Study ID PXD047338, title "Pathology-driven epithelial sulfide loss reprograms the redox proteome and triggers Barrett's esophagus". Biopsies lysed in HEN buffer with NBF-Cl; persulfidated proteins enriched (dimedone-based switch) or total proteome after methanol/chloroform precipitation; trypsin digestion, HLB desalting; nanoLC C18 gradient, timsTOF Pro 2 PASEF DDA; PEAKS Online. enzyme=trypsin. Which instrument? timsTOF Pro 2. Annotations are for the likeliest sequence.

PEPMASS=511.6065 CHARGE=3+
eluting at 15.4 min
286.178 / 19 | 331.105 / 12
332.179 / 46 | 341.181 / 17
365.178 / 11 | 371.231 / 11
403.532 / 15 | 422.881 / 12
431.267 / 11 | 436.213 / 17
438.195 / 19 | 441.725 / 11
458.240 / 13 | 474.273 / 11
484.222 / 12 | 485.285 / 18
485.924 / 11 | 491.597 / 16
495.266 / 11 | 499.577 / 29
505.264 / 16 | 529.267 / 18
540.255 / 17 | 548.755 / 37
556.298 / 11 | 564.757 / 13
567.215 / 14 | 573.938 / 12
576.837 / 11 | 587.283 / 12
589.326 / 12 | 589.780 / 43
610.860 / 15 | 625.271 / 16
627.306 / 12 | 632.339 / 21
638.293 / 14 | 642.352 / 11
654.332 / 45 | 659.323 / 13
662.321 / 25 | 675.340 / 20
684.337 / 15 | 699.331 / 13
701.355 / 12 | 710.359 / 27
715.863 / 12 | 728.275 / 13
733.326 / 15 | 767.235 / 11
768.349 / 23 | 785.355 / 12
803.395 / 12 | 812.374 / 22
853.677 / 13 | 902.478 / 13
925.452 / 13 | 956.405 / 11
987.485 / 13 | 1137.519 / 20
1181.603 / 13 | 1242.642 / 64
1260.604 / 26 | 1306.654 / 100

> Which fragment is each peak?
y10 (1306.654) | y10-CH4SO (1242.642) | y9 2+ (589.780) | y11 2+ (710.359) | y5 (675.340) | y4-NH3 (529.267) | y7 (902.478) | y6 (803.395) | y11-H2O 2+ (701.355) | internal IKE (371.231) | y3 (431.267)

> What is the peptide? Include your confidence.
LIKEM(+15.99)VQEDQKR [confident, 99%]